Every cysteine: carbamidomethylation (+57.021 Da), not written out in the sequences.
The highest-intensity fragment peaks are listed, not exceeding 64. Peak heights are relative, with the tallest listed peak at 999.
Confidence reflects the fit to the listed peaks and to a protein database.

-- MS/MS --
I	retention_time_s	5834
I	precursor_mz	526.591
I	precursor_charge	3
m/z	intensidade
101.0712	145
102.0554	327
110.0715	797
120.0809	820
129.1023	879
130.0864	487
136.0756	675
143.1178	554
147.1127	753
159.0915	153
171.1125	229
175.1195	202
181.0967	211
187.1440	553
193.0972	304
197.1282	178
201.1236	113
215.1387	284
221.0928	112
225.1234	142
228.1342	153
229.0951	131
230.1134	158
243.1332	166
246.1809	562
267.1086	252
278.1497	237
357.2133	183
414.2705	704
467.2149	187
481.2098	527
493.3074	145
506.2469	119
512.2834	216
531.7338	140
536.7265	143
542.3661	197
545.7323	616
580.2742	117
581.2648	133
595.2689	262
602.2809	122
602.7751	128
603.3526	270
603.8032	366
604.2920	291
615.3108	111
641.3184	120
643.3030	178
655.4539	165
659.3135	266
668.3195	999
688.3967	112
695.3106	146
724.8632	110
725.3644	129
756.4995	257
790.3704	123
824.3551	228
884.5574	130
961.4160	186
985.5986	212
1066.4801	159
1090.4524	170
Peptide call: (fo)-TLEDRFFEHEVK (confidence 80%); T(fo)LEDRFFEHEVK (confidence 10%)
Source protein: V-type proton ATPase subunit d 1 (Atp6v0d1, P51863); Residues: 289-300; Protein's organism: Mus musculus; Precursor neutral mass: 1576.751 Da
Assigned peaks, assuming the first: 102.0554 (a1) | 110.0715 (immonium H) | 120.0809 (immonium F) | 129.1023 (y1-H2O) | 130.0864 (y1-NH3) | 147.1127 (y1) | 215.1387 (a2) | 225.1234 (b2-H2O) | 243.1332 (b2) | 246.1809 (y2) | 357.2133 (y3-H2O) | 512.2834 (y4) | 602.2809 (b9++) | 603.8032 (y9++) | 615.3108 (a5) | 641.3184 (y5) | 643.3030 (b5) | 659.3135 (y10-H2O++) | 668.3195 (y10++) | 724.8632 (y11++) | 725.3644 (y11++ 13C) | 790.3704 (b6) | 1066.4801 (b8)

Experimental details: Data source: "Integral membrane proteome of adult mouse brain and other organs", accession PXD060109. Sample: Mus musculus. Sample details: genotype: wild type; material: forebrain; extract: integral membrane fraction (carbonate-extracted); time: adult. Proteolysis: trypsin.